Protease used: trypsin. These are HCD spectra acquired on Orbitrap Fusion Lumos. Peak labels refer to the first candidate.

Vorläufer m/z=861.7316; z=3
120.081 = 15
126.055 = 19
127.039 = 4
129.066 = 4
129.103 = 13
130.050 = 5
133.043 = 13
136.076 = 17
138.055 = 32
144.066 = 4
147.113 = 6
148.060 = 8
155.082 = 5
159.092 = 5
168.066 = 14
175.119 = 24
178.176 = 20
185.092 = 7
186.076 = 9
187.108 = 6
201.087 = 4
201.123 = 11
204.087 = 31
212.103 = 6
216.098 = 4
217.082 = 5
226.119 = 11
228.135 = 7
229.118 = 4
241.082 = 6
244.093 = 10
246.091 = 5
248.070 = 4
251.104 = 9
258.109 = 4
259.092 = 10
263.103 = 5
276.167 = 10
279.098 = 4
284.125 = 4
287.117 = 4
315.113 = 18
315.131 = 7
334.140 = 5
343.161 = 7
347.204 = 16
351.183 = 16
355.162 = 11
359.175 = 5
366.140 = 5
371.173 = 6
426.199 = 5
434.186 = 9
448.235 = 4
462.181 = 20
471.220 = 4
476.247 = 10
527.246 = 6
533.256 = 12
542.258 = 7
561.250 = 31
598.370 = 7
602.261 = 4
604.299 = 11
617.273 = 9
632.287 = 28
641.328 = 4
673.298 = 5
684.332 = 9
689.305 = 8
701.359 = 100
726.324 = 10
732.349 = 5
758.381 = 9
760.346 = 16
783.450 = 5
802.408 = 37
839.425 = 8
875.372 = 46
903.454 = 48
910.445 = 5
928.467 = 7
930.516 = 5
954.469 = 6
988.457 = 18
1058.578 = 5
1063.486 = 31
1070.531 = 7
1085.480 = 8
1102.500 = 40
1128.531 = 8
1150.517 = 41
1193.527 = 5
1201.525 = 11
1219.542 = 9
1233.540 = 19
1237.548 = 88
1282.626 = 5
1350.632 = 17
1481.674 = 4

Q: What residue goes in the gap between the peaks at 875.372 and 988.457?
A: Subtraction gives 113.085, which matches the residue mass of leucine or isoleucine (L/I) (113.084).

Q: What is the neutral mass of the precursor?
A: The m/z less the proton mass (1.00728), all multiplied by 3, is 2582.173 Da.

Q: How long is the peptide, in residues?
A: Residue count: 24.

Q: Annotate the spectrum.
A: 701.36 is y6, 1237.55 is y11, 903.45 is y8, 875.37 is b9, 1150.52 is y10, 1102.50 is b11, 802.41 is y7, 561.25 is b5, 1063.49 is y9, 632.29 is b6, 175.12 is y1, 462.18 is b4, 1233.54 is b12, 315.11 is b3, 988.46 is b10, 1350.63 is y12, 347.20 is y3, 351.18 is y6++, 760.35 is b8, 120.08 is immonium F, 133.04 is immonium C(cam), 533.26 is a5, 226.12 is int(PQ), 355.16 is int(PQE), 604.30 is y5, 201.12 is int(LS), 244.09 is int(GAD), 476.25 is y4, 276.17 is y2, 684.33 is y6-NH3, 434.19 is a4, 1219.54 is y11-H2O, 1085.48 is b11-NH3, 689.31 is b7, 343.16 is int(DIN), 228.14 is int(IN), 315.13 is int(AGAD), 527.25 is int(PQEAT), 732.35 is a8, 426.20 is int(PQEA), 155.08 is b2, 246.09 is int(NM), 359.18 is int(INM), 229.12 is int(DI), 129.07 is int(AG), 201.09 is int(EA), 287.12 is a3, 258.11 is int(QE), 1481.67 is y13, 248.07 is int(SC(+57.02))

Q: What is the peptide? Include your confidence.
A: PGC(+57.02)FVAGADINMLSSC(+57.02)TTPQEATR [99%]